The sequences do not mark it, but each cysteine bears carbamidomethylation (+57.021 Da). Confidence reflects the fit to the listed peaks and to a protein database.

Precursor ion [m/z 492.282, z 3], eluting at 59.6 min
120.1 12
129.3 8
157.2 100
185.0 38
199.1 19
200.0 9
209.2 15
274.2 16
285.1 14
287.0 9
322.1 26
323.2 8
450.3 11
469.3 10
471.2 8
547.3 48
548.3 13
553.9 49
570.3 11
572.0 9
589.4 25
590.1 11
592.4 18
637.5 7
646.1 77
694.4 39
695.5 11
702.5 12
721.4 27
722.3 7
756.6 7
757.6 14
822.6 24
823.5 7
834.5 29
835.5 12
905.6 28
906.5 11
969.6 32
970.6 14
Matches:
1) ALLAHFKFPFRQ: very strong
Formula: C73H107N19O14
Calculated mass: 1473.8245 Da
Bond coverage: 9 of 11
Taxon: Methylorubrum extorquens
Order not shown by the fragments: F10-Q12
Annotation: 450.3 -> y3, 547.3 -> y4, 274.2 -> y4^2, 694.4 -> y5, 822.6 -> y6, 969.6 -> y7, 553.9 -> y8^2, 589.4 -> y9^2, 646.1 -> y10^2, 702.5 -> y11^2, 185.0 -> b2, 157.2 -> a2, 120.1 -> imm F, 548.3 -> y4 iso1, 695.5 -> y5 iso1, 823.5 -> y6 iso1, 970.6 -> y7 iso1

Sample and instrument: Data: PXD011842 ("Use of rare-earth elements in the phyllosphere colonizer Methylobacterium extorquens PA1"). Sample origin: Methylorubrum extorquens PA1. Conditions of this sample: strain: PA1; material: bacterial cells. Digest: trypsin. Mass spectrometer Orbitrap Fusion, fragmentation HCD. The fragment scans are low resolution (about ±0.5 m/z).